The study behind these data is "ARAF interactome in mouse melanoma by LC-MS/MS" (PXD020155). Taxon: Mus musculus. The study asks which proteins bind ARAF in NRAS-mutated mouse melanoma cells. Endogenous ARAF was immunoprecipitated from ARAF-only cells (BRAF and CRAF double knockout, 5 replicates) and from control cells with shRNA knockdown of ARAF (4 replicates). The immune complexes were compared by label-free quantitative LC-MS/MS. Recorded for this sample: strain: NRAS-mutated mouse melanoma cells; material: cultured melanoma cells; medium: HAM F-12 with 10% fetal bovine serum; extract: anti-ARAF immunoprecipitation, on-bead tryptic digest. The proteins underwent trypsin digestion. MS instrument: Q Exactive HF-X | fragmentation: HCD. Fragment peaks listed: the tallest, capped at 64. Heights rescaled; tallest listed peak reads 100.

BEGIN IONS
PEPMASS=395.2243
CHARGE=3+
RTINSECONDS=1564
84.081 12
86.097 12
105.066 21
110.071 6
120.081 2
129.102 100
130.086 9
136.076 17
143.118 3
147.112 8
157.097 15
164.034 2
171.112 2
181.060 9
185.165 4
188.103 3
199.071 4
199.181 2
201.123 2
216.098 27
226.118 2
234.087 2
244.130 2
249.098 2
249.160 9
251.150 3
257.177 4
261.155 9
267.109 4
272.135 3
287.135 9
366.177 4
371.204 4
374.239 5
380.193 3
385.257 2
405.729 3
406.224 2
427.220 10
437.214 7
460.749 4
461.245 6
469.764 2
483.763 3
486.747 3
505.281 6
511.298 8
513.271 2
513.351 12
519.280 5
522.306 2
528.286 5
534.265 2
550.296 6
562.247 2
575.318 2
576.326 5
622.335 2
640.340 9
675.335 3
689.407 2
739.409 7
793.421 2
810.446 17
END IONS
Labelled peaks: immonium K-17 = 84.081 | immonium L/I = 86.097 | y1-18 = 129.102 | y1-17 = 130.086 | immonium Y = 136.076 | y1 = 147.112 | y2-17 = 201.123 | b2 = 272.135 | b3 = 371.204 | b6(2+) = 427.220 | b7(2+) = 483.763 | y8-18(2+) = 505.281 | b8(2+) = 519.280 | b4 = 534.265
Best hit: RDVYYRLAK
Reliability: 99%
Competing matches: none in contention
Mods: none; Molecular formula: C54H86N16O14; Calculated monoisotopic mass: 1182.6509 Da; Mass error: +0.1 ppm; Intensity explained: 41%; From protein: tRNA (cytidine(32)/guanosine(34)-2'-O)-methyltransferase (Ftsj1, Q8CBC7); Taxon: Mus musculus; Order not shown by the fragments: R1-D2, Y5-R6
Probable co-eluting peptide: GVSQAVEHINK, charge 3, m/z 394.55; its peaks: b2 = 157.097 | b3 = 244.130 | y2 = 261.155 | y3 = 374.239 | y4 = 511.298 | y5 = 640.340 | y6 = 739.409 | y7 = 810.446